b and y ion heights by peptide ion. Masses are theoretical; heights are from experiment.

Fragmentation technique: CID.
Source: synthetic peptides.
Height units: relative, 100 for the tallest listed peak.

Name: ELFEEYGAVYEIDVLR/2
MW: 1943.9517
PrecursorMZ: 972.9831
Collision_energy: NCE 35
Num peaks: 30
288.203 4 y2
387.271 8 y3
390.202 2 b3
502.298 23 y4
503.782 4 y8++
519.245 2 b4
615.382 17 y5
648.288 9 b5
649.343 3 y11++
713.864 4 y12++
744.425 25 y6
811.351 12 b6
851.920 9 y14++
868.372 11 b7
907.488 100 y7
908.462 41 y15++
939.409 24 b8
1006.557 42 y8
1038.478 53 b9
1077.594 13 y9
1134.615 51 y10
1201.541 23 b10
1297.679 33 y11
1330.584 12 b11
1426.721 13 y12
1443.668 12 b12
1555.764 5 y13
1558.695 1 b13
1657.763 5 b14
1770.847 2 b15

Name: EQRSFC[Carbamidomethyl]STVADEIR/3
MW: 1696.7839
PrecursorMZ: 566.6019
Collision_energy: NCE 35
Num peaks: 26
175.119 2 y1
258.108 2 b2
288.203 3 y2
324.659 3 b5++
351.693 6 y6++
402.217 5 y7++
404.674 4 b6++
414.210 6 b3
417.246 5 y3
448.190 2 b7++
498.714 16 b8++
501.242 2 b4
525.748 13 y9++
532.273 30 y4
548.248 71 b9++
583.767 7 b10++
603.310 100 y5
641.280 3 b11++
648.310 6 b5
702.378 29 y6
705.801 13 b12++
720.849 4 y12++
762.343 3 b13++
803.426 6 y7
890.458 8 y8
996.420 2 b8

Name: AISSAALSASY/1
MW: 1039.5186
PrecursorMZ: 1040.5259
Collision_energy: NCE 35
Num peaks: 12
430.230 11 b5
501.267 32 b6
540.266 10 y5
611.304 14 y6
614.351 61 b7
682.341 7 y7
701.383 31 b8
769.373 6 y8
772.420 100 b9
856.405 17 y9
859.452 92 b10
969.489 3 y10